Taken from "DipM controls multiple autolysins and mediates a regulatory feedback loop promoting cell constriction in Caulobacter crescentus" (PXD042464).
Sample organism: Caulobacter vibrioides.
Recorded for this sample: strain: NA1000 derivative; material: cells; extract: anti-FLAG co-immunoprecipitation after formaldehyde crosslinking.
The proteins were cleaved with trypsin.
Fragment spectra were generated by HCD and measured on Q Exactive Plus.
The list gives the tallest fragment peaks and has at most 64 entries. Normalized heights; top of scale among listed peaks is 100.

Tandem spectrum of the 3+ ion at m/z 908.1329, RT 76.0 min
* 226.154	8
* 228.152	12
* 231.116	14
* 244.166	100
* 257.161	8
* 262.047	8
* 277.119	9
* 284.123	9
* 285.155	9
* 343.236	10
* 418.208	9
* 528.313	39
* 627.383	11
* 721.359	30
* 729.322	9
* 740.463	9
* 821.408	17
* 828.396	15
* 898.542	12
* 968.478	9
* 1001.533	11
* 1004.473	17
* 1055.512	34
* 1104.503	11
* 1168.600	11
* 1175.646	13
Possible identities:
#1 VMITFEPGEPGSGFVFESAIVGGAVPK 0.90
Intensity explained: 65% | Backbone bonds with an ion: 9 of 26 | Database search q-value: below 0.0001 | Organism: Caulobacter vibrioides | Stretches of unproven order: V1-M2, I3-E6, P7-E9, P10-E17, S18-A19, G22-A24, P26-K27
Peaks accounted for:
226.154 → y2-H2O
231.116 → b2
244.166 → y2
277.119 → internal FE
284.123 → internal EPG
285.155 → internal VGGA
343.236 → y3
528.313 → y6
627.383 → y7
721.359 → b6
740.463 → y8
898.542 → y10
1001.533 → y21++
1004.473 → b9